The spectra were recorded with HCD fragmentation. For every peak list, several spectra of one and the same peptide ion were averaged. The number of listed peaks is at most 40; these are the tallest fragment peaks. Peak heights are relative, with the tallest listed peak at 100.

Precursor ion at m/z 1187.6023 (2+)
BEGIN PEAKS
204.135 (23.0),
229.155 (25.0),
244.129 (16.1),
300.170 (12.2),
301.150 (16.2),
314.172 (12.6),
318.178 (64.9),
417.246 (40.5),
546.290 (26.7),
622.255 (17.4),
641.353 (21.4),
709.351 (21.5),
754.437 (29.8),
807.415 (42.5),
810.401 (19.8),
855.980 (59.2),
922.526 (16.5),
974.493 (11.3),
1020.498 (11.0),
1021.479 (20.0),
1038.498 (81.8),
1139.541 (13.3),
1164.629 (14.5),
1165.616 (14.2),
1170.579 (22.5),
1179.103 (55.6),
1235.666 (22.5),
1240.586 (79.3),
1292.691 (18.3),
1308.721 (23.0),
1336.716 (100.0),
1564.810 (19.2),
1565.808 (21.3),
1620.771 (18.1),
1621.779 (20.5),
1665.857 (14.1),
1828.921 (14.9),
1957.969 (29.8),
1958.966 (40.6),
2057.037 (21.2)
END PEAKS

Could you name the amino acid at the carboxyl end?
Residue: lysine (K).

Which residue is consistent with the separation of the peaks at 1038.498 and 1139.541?
The two peaks differ by 101.043; this matches threonine (T), residue mass 101.048.

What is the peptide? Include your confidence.
LWQGRLPAGGQATPMTYEVNGK
Chance of being right: 0.99
Alternative assignments: none in contention

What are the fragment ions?
m/z 204.14: y2
m/z 300.17: b2
m/z 301.15: y3-NH3
m/z 318.18: y3
m/z 417.25: y4
m/z 546.29: y5
m/z 622.26: internal-PMTYE
m/z 641.35: b5
m/z 709.35: y6
m/z 754.44: b6
m/z 810.40: y7
m/z 922.53: b8
m/z 1038.50: y9
m/z 1139.54: y10
m/z 1164.63: b11
m/z 1165.62: b11 iso1
m/z 1235.67: b12
m/z 1308.72: a13
m/z 1336.72: b13
m/z 1564.81: b15
m/z 1565.81: b15 iso1
m/z 1620.77: y16
m/z 1621.78: y16 iso1
m/z 1665.86: b16
m/z 1828.92: b17
m/z 1957.97: b18
m/z 1958.97: b18 iso1
m/z 2057.04: b19

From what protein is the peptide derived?
Quinoprotein glucose dehydrogenase (gcd, P15877), residues 744 to 765.